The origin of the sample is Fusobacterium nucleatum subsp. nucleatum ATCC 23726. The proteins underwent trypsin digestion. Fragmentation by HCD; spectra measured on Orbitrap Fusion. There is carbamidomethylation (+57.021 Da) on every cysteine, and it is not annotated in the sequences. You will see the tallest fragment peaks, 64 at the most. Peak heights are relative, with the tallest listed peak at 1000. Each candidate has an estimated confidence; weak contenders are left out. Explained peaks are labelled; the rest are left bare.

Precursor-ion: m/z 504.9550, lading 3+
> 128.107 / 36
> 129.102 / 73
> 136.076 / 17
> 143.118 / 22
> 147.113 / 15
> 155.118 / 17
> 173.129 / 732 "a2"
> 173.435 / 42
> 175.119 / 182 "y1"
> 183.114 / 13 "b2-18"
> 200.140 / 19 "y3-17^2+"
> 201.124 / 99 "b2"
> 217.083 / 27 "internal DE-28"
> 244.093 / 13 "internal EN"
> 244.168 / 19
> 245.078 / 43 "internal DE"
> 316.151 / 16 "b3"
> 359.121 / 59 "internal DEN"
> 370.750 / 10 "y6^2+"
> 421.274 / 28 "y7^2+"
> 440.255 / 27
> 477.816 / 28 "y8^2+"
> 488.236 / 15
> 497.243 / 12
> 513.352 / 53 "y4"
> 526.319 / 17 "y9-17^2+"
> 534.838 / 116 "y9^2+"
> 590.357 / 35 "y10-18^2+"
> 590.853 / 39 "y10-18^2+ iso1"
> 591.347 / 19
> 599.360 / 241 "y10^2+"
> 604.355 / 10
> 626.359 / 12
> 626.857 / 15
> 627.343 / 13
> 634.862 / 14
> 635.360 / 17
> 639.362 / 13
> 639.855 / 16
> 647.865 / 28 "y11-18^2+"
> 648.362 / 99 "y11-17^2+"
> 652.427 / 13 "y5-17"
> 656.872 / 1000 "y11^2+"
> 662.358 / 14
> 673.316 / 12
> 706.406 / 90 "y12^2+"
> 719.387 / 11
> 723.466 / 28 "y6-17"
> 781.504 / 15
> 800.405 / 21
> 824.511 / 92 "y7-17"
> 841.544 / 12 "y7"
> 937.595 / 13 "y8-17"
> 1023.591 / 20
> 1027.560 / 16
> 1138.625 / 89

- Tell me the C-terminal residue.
  R = arginine.

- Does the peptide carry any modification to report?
  Modifications to report: none.

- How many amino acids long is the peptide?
  13 residues in total.

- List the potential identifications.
  TVDENITARPIKR
Estimated probability: 99%

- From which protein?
  Efflux ABC transporter, permease protein (HMPREF0397_0848, D5RCB3), residues 249 to 261.

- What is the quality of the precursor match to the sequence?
  Calculated m/z 504.9546 implies an error of +0.8 ppm.

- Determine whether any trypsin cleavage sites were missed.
  Uncut after K12; total 1.

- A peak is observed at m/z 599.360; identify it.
  You are looking at y10^2+ at m/z 599.360, which corresponds to the last 10 residues (ENITARPIKR), charge 2+.